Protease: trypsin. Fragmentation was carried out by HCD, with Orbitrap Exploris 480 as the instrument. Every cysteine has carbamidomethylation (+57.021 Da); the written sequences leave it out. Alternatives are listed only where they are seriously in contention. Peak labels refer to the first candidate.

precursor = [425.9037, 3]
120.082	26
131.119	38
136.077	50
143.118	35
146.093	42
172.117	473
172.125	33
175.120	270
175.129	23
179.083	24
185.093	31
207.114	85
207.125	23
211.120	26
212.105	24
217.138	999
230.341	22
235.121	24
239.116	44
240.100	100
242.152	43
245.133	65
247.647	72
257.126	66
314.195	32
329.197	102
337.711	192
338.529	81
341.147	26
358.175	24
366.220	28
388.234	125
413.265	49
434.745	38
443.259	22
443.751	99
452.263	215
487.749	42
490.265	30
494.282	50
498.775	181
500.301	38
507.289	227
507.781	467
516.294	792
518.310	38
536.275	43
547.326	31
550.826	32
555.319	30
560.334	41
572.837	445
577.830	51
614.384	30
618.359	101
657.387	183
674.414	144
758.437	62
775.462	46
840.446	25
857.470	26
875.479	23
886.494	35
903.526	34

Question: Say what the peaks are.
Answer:
y1 175.120
y5 674.414
y5 2+ 337.711
y6 775.462
y6 2+ 388.234
y7 903.526
y7 2+ 452.263
y8 2+ 516.294
y9 2+ 572.837
b2 245.133
y2-NH3 314.195
y3-NH3 413.265
y4-NH3 560.334
y5-NH3 657.387
y5-NH3 2+ 329.197
y6-NH3 758.437
y7-NH3 886.494
y7-H2O 2+ 443.259
y7-NH3 2+ 443.751
y8-H2O 2+ 507.289
y8-NH3 2+ 507.781
a2 217.138
int(IQ) 242.152
int(QQ) 257.126
int(QQT) 358.175
int(PFVR) 500.301
immonium F 120.082

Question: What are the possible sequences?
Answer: MIQQTPFVRR
Estimated probability: 0.99

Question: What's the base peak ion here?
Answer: The identity of the m/z 217.138 peak is a2: the first 2 residues (MI), charge 1+, minus CO.